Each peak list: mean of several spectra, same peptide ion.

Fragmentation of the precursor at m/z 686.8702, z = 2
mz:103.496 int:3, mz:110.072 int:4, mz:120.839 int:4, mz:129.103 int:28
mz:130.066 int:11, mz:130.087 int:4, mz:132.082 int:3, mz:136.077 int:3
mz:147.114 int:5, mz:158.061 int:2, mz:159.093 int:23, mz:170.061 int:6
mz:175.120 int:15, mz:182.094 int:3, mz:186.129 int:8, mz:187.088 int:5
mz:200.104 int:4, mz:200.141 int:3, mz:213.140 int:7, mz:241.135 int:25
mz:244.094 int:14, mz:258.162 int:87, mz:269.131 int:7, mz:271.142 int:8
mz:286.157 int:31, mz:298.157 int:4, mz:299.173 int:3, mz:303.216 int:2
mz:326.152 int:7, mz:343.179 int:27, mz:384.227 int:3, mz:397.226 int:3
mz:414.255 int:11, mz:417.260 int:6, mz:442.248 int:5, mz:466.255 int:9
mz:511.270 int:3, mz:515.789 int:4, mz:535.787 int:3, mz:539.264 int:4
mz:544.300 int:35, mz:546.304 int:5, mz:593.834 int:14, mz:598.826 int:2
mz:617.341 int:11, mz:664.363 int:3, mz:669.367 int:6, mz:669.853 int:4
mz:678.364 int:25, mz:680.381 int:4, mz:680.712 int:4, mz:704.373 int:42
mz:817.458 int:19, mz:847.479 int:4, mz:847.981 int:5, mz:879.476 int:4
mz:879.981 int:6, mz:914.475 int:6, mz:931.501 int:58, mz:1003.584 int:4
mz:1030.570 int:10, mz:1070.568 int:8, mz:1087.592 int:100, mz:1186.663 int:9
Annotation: 175.12 = y1, 303.22 = y2, 417.26 = y3, 546.30 = y4, 617.34 = y5, 704.37 = y6, 817.46 = y7, 931.50 = y8, 466.26 = y8 2+, 1030.57 = y9, 515.79 = y9 2+, 1087.59 = y10, 544.30 = y10 2+, 1186.66 = y11, 593.83 = y11 2+, 286.16 = b2, 343.18 = b3, 442.25 = b4, 914.48 = y8-NH3, 535.79 = y10-NH3 2+, 539.26 = b5-NH3, 258.16 = a2, 414.26 = a4, 678.36 = precursor-NH3 2+, 244.09 = internal EN, 271.14 = internal GVN, 384.23 = internal GVNL, 159.09 = imm(W)
Likeliest peptide: WVGVNLSAENKR [0.99]
Modifications: none; Explained intensity: 74%; Bonds covered: 11 of 11

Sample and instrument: The sample originates from Escherichia coli. Fragmentation mode: HCD.